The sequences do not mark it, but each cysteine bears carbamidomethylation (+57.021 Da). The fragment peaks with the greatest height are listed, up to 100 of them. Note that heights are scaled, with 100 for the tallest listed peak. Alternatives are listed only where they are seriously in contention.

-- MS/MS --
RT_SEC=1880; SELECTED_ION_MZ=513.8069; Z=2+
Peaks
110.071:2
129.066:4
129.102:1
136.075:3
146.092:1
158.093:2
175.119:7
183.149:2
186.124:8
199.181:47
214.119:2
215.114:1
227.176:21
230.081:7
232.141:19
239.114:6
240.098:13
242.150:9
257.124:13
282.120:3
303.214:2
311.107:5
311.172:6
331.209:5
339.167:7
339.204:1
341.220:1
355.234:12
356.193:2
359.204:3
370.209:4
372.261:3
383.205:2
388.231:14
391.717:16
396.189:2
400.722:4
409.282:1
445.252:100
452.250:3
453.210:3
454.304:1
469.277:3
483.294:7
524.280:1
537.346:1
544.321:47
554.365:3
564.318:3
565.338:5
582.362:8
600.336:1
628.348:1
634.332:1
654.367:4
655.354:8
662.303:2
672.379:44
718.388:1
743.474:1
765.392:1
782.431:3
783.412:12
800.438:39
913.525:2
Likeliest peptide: LLQQVGGVGR (prob. 99%)
Modified residues: none
Chemical formula: C44H79N15O13
Calculated monoisotopic mass: 1025.5982 Da
Share of listed intensity explained: 77%
Backbone bonds with an ion: 9 of 9
Protein: Solute carrier family 22 member 6 (SLC22A6, Q4U2R8)
Protein positions: 6-15
Taxon: Homo sapiens
Stretches of unproven order: none
Peak identities: 158.093 y_1-NH3, 175.119 y_1, 199.181 a_2, 214.119 int(VGG), 215.114 y_2-NH3, 227.176 b_2, 232.141 y_2, 242.150 int(LQ), 257.124 int(QQ), 331.209 y_3, 355.234 b_3, 356.193 int(QQV), 370.209 int(LQQ), 388.231 y_4, 400.722 y_8 2+, 445.252 y_5, 469.277 int(LQQV), 483.294 b_4, 544.321 y_6, 554.365 a_5, 565.338 b_5-NH3, 582.362 b_5, 655.354 y_7-NH3, 672.379 y_7, 783.412 y_8-NH3, 800.438 y_8, 913.525 y_9

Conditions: Sample from Homo sapiens. Fragmentation type: HCD.